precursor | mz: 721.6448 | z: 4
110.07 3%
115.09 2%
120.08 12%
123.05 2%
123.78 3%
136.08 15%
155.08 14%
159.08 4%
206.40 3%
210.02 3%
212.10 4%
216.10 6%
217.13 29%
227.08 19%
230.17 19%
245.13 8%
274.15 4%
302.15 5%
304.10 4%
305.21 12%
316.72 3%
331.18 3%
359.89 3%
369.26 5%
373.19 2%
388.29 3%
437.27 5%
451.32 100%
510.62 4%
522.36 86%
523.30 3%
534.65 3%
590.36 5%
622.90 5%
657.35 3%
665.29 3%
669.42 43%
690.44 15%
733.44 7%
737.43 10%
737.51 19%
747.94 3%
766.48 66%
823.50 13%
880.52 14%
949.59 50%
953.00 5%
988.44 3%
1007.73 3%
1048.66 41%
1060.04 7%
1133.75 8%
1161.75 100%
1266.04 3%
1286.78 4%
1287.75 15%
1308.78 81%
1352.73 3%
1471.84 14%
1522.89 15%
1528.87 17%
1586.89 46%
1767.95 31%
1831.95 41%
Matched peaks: b5 = 1161.75, y1 = 451.32, y2 = 522.36, b6 = 1308.78, y4 = 766.48, b3 = 949.59, y3 = 669.42, b4 = 1048.66, b11 = 1831.95, b11-CH4SO = 1767.95, int PF-CO = 217.13, b1 = 737.51, b8 = 1528.87, imm Y = 136.08, int GP = 155.08, y6 = 880.52, b7 = 1471.84, y5 = 823.50, imm F = 120.08, intact tag = 305.21, a5 = 1133.75, int PF = 245.13, int TGG = 216.10, int GPF = 302.15, b1(2+) = 369.26, int GMD = 304.10, int GGP = 212.10, int TG = 159.08, int GPFA = 373.19
Putative peptide: [TMTpro]-K[TMTpro]PDVIM[Oxidation]YGGMDATGGPFAK[TMTpro]
Estimated confidence: 0.99
Error: +0.3 ppm; Cleavages seen: 14 of 18; Observed mass: 2882.550 Da; Order not shown by the fragments: P2-D3, G9-D11, A12-T13

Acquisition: The enzyme used for digestion was trypsin. Source instrument: Orbitrap Exploris 480. Fragments with a clear isotope pattern were recalculated as singly charged ions.